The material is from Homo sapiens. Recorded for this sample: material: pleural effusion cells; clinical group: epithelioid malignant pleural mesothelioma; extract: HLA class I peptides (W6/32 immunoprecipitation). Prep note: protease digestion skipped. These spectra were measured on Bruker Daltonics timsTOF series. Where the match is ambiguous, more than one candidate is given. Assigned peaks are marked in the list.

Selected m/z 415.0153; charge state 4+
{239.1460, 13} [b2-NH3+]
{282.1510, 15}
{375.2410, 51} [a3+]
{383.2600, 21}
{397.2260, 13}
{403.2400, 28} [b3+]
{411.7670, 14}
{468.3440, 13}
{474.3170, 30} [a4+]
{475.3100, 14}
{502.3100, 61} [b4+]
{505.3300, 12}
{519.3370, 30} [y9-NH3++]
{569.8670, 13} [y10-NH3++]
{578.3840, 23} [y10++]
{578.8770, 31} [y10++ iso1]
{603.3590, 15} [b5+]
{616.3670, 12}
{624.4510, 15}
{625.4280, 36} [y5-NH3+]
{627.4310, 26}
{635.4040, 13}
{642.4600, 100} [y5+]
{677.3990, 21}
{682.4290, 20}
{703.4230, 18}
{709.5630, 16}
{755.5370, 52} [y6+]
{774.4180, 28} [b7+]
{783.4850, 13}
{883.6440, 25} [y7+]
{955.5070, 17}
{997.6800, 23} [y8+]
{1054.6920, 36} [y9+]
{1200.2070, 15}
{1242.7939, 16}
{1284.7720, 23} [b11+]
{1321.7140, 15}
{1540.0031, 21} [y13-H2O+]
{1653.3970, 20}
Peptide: VRFVTGNKILRILK, probability 0.99
Modifications: none | Molecular formula: C77H137N23O17 | Theoretical neutral mass: 1656.0563 Da | Share of listed intensity explained: 65% | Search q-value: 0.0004 | Protein's organism: Homo sapiens | Neutral mass: 1656.032 Da | Residues whose order the peaks leave open: V1-F3, L10-R11, I12-K14